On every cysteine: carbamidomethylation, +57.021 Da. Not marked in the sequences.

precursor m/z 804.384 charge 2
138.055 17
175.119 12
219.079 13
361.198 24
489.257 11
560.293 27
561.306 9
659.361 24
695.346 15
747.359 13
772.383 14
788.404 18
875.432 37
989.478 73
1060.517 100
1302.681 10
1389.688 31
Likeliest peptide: AM(+15.99)SK(+114.04)ANSEVAQWR
Confidence: 99%
Next best: -
Modifications: oxidation on M2 and a diglycine remnant of ubiquitin on K4 | Elemental formula: C66H106N22O23S | Monoisotopic mass: 1606.7522 Da | Explained intensity: 89% | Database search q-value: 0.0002 | Neutral mass: 1606.753 Da | Stretches of unproven order: A1-M2, S3-K4
Annotated peaks: 175.119 -> y1, 219.079 -> b2, 361.198 -> y2, 489.257 -> y3, 560.293 -> y4, 659.361 -> y5, 695.346 -> y11++, 772.383 -> prec-CH4SO++, 788.404 -> y6, 875.432 -> y7, 989.478 -> y8, 1060.517 -> y9, 1389.688 -> y11

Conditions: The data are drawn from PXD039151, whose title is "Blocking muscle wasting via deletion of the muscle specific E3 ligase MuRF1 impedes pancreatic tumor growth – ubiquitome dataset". This sample is of Mus musculus origin. Protease for the digest: trypsin. Peptides were fragmented with HCD and the spectra were recorded on Orbitrap Fusion Lumos.